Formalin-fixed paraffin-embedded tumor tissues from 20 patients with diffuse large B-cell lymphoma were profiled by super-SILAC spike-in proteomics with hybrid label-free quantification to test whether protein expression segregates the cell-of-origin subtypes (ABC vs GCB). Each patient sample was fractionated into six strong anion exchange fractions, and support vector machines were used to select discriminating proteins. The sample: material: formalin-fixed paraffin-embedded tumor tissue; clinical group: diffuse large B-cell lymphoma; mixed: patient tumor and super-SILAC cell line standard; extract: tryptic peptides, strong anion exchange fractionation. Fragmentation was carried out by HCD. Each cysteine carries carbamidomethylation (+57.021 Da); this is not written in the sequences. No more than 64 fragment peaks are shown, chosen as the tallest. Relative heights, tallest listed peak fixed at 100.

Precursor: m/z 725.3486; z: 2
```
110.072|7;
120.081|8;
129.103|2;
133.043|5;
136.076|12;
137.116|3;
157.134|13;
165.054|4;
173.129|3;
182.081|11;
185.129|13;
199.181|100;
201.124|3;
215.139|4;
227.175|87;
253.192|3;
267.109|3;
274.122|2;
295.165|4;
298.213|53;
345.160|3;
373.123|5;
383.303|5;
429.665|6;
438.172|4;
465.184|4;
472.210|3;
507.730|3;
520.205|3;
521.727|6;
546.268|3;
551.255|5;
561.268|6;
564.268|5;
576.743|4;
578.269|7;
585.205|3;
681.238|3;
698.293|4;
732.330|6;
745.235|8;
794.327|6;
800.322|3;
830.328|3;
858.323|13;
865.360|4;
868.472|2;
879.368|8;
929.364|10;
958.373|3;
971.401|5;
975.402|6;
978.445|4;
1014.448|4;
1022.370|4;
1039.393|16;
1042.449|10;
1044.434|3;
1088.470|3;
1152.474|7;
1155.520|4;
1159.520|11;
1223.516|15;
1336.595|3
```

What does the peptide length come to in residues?
The peptide has 12 residues.

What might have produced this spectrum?
#1 ILALCM(ox)GNHELY (confidence 99%)

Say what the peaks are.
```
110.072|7 immonium H;
120.081|8 ?;
129.103|2 ?;
133.043|5 immonium C(cam);
136.076|12 immonium Y;
137.116|3 ?;
157.134|13 int(LA-CO);
165.054|4 ?;
173.129|3 ?;
182.081|11 y1;
185.129|13 int(LA);
199.181|100 a2;
201.124|3 ?;
215.139|4 ?;
227.175|87 b2;
253.192|3 ?;
267.109|3 int(HE);
274.122|2 int(LC);
295.165|4 y2;
298.213|53 b3;
345.160|3 int(ALC);
373.123|5 ?;
383.303|5 ?;
429.665|6 ?;
438.172|4 int(GNHE);
465.184|4 ?;
472.210|3 ?;
507.730|3 ?;
520.205|3 y8²⁺;
521.727|6 ?;
546.268|3 ?;
551.255|5 ?;
561.268|6 y4;
564.268|5 ?;
576.743|4 y9²⁺;
578.269|7 b10²⁺;
585.205|3 ?;
681.238|3 ?;
698.293|4 ?;
732.330|6 y6;
745.235|8 ?;
794.327|6 ?;
800.322|3 ?;
830.328|3 ?;
858.323|13 ?;
865.360|4 ?;
868.472|2 ?;
879.368|8 y7;
929.364|10 ?;
958.373|3 ?;
971.401|5 ?;
975.402|6 y8-CH4SO;
978.445|4 ?;
1014.448|4 ?;
1022.370|4 y8-NH3;
1039.393|16 y8;
1042.449|10 ?;
1044.434|3 ?;
1088.470|3 ?;
1152.474|7 y9;
1155.520|4 b10;
1159.520|11 y10-CH4SO;
1223.516|15 y10;
1336.595|3 y11
```

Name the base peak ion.
Ion: a2. m/z: 199.181. Corresponds to the first 2 residues (IL), charge 1+, minus CO.